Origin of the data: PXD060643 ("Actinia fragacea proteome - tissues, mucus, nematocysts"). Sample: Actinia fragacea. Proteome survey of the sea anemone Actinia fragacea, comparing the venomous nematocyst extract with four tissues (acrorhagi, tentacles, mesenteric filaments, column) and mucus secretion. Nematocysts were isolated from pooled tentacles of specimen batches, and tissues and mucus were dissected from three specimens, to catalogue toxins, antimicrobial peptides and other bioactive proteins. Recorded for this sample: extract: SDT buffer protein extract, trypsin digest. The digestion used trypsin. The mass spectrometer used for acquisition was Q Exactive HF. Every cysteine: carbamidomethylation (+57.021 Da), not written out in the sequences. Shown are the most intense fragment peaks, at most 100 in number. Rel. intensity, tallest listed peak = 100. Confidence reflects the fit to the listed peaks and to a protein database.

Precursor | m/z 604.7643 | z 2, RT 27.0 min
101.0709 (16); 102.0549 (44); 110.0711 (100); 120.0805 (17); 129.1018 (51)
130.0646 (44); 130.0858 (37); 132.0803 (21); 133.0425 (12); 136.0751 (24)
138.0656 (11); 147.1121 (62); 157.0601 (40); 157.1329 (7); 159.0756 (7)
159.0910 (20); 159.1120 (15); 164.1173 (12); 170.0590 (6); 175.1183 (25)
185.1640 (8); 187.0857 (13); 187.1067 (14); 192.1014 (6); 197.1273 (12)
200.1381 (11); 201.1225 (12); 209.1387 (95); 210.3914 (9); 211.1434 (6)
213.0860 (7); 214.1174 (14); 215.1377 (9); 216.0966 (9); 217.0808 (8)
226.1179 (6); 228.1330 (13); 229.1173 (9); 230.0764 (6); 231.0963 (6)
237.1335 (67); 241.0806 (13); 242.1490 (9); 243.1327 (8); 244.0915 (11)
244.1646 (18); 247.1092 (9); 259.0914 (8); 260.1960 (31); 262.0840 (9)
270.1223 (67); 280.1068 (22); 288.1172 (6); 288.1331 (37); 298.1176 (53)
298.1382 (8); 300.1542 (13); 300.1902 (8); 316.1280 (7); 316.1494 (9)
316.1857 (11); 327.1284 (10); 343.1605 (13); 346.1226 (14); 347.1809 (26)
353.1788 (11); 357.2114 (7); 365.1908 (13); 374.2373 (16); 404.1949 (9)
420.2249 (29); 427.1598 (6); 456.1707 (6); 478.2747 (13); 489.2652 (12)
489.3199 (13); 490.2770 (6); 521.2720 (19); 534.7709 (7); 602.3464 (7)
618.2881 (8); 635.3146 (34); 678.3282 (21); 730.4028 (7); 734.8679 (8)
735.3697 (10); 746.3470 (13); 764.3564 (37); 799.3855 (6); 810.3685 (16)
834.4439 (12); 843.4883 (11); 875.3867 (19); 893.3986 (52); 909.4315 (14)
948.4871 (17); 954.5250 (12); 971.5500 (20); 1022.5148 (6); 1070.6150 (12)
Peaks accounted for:
y1 +K: 147.1121
y2 +L: 260.1960
y3 +C: 420.2249
y4 +T: 521.2720
y5 +N: 635.3146
y6 +E: 764.3564
y7 +E: 893.3986
b2 +EW: 316.1280
y1-H2O: 129.1018
y1-NH3: 130.0858
y5-NH3: 618.2881
y6-H2O: 746.3470
y7-H2O: 875.3867
b2-H2O: 298.1176
b3-H2O: 427.1598
a1: 102.0549
a2: 288.1331
imm C(cam): 133.0425
imm W: 159.0910
Likeliest peptide: EWEENTCLK - 99%
Modified residues: only the fixed ones
Precursor error: -3.2 ppm
Explained intensity: 31%
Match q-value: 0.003
From protein: Metalloendopeptidase (LOC116293897, A0A6P8HLH9)
Neutral mass: 1207.514 Da
Stretches of unproven order: E1-W2